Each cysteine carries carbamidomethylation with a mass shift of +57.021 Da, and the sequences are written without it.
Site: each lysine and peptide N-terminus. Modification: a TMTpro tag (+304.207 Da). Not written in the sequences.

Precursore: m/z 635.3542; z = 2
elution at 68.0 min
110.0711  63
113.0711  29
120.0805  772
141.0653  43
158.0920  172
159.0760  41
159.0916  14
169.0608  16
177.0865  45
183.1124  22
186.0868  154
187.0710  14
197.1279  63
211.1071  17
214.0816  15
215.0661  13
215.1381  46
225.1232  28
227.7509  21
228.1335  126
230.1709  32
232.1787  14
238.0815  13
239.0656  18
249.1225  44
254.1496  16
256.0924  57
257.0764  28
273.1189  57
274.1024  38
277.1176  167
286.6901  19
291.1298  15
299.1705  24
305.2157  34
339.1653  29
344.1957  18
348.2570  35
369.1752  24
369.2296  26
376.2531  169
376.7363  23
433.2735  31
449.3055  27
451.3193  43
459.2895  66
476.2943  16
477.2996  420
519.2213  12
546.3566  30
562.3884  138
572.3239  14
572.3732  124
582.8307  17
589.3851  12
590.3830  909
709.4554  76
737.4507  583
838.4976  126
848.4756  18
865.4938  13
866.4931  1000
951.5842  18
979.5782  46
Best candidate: ATIFEINAS - very strong
Precursor error: +0.1 ppm; Backbone bonds with an ion: 7 of 8; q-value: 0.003; Protein's organism: Homo sapiens
Fragment ions: 177.09 = y2 +AS, 291.13 = y3 +N, 376.25 = b1 +A, 477.30 = b2 +T, 590.38 = b3 +I, 737.45 = b4 +F, 866.49 = b5 +E, 979.58 = b6 +I, 159.08 = y2-H2O, 273.12 = y3-H2O, 274.10 = y3-NH3, 459.29 = b2-H2O, 572.37 = b3-H2O, 848.48 = b5-H2O, 348.26 = a1, 449.31 = a2, 562.39 = a3, 709.46 = a4, 838.50 = a5, 951.58 = a6, 158.09 = NA-CO internal, 186.09 = NA internal, 197.13 = TI-H2O internal, 215.14 = TI internal, 228.13 = IN internal, 249.12 = FE-CO internal, 277.12 = FE internal, 299.17 = INA internal, 120.08 = imm F, 305.22 = tag ion

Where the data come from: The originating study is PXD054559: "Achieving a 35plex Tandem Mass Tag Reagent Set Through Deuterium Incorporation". The sample was obtained from Homo sapiens. The sample: material: cells. The digest was prepared with trypsin. The fragments were produced by HCD.